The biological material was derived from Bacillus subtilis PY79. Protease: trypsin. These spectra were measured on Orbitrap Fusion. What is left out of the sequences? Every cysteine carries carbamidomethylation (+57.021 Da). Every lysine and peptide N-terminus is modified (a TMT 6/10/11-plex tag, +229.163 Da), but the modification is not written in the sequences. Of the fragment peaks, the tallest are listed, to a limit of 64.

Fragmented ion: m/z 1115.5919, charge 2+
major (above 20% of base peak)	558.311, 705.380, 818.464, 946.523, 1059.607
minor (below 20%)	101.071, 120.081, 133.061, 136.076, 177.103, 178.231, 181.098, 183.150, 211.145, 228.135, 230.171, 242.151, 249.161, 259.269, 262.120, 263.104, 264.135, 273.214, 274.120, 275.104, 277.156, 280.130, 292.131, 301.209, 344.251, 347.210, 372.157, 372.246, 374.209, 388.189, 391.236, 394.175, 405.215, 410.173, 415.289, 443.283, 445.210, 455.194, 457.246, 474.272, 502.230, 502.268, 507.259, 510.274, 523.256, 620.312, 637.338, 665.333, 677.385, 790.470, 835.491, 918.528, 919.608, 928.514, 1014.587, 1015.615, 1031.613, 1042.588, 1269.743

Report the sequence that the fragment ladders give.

A neutral mass of 2229.169 Da follows from the precursor at m/z 1115.5919 with charge 2+.

Reading from the C-terminal end, the y series starts at water plus a proton (19.018):
y1 133.061: +114.043 = N
y2 280.130: +147.069 = F
y ion 394.175: +114.045 = possibly N, or G + G
y ion 507.259: +113.084 = L/I
The last y ion falls 1722.92 short of MH+, which corresponds to an unassigned stretch

Beginning at a proton (1.007), read the b ions from the N-terminus:
b1 301.209: +300.202 = A with the terminal +229.16
b2 372.246: +71.037 = A
b3 443.283: +71.037 = A
b4 558.311: +115.028 = D
b5 705.380: +147.069 = F
b6 818.464: +113.084 = L/I
b7 946.523: +128.059 = Q
b8 1059.607: +113.084 = L/I
b10 1269.743: +210.136 = possibly L/I + P (order not shown)

Between the cleavages of b 1269.743 and y 507.259, by the precursor mass: 454.18 = an unassigned stretch

So far the sequence reads AAADFLQL[210.136 Da][454.18 Da]L[114.045 Da]FN, with masses in place of the unread parts. Mass does not tell L from I, so L stands for either.

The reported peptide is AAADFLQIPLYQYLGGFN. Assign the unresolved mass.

Gap 210.136 -> PL (210.137)
Gap 454.18 -> YQY (454.185)
Gap 114.045 -> GG (114.043)
Whole peptide: calculated 2229.167 Da, measured 2229.169.

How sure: high
Annotated peaks:
101.071 imm. Q
120.081 imm. F
133.061 y1
136.076 imm. Y
183.150 int(IP-28)
211.145 int(IP)
228.135 int(LGG)
230.171 intact tag
242.151 int(LQ)
249.161 int(LY-28)
262.120 y2-18
263.104 y2-17
264.135 int(YQ-28)
273.214 a1
277.156 int(LY)
280.130 y2
292.131 int(YQ)
301.209 b1
344.251 a2
372.246 b2
374.209 int(PLY)
394.175 y4
405.215 int(LYQ)
415.289 a3
443.283 b3
455.194 int(YQY)
502.268 int(PLYQ)
507.259 y5
558.311 b4
665.333 int(PLYQY)
677.385 a5
705.380 b5
790.470 a6
818.464 b6
918.528 a7
928.514 b7-18
946.523 b7
1031.613 a8
1042.588 b8-17
1059.607 b8
1269.743 b10